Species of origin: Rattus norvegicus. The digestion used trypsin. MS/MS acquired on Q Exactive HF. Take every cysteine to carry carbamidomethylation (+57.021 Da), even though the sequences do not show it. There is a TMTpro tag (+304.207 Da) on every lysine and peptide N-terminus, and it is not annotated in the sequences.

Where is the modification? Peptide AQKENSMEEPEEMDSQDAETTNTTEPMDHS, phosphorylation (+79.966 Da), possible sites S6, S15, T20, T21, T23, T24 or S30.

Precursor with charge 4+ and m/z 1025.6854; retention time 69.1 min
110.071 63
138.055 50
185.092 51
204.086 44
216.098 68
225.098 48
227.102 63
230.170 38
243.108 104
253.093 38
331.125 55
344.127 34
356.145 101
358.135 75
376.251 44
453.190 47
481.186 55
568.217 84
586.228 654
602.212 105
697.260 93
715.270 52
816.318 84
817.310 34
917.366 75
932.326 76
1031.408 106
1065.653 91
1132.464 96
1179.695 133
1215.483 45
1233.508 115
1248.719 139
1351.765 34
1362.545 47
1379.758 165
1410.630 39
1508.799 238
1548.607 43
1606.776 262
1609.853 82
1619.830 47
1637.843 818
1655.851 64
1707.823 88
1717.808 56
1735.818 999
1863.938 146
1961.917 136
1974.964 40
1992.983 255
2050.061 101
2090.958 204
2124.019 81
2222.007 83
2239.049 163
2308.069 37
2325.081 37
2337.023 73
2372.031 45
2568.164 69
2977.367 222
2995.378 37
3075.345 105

S6, not S15, is consistent with b8 at 1606.776, b9 at 1735.818 and b12 at 2090.958. Placement on S6 fits b8 at 1606.776, b9 at 1735.818 and b12 at 2090.958; placement on T20 does not. The modification must be on S6, not on T21, to fit b8 at 1606.776, b9 at 1735.818 and b12 at 2090.958. The site of modification is S6; the peptide is AQKENS(ph)MEEPEEMDSQDAETTNTTEPMDHS.

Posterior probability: 99%
Fragment ions:
* 110.07 = immonium H
* 216.10 = internal-SQ
* 225.10 = y2-H2O
* 227.10 = internal-EP
* 243.11 = y2
* 253.09 = internal-DH
* 331.13 = internal-DSQ
* 344.13 = internal-PMD
* 356.15 = internal-EEP
* 358.14 = y3
* 376.25 = b1
* 481.19 = internal-PMDH
* 568.22 = y5-H2O
* 586.23 = y5
* 602.21 = internal-PEEMD
* 697.26 = y6-H2O
* 715.27 = y6
* 816.32 = y7
* 917.37 = y8
* 1031.41 = y9
* 1065.65 = b4
* 1132.46 = y10
* 1179.70 = b5
* 1215.48 = y11-H2O
* 1233.51 = y11
* 1248.72 = b6-H3PO4
* 1362.55 = y12
* 1379.76 = b7-H3PO4
* 1508.80 = b8-H3PO4
* 1548.61 = y14
* 1606.78 = b8
* 1637.84 = b9-H3PO4
* 1707.82 = a9
* 1717.81 = b9-H2O
* 1735.82 = b9
* 1863.94 = b11-H3PO4
* 1961.92 = b11
* 1992.98 = b12-H3PO4
* 2090.96 = b12
* 2124.02 = b13-H3PO4
* 2222.01 = b13
* 2239.05 = b14-H3PO4
* 2337.02 = b14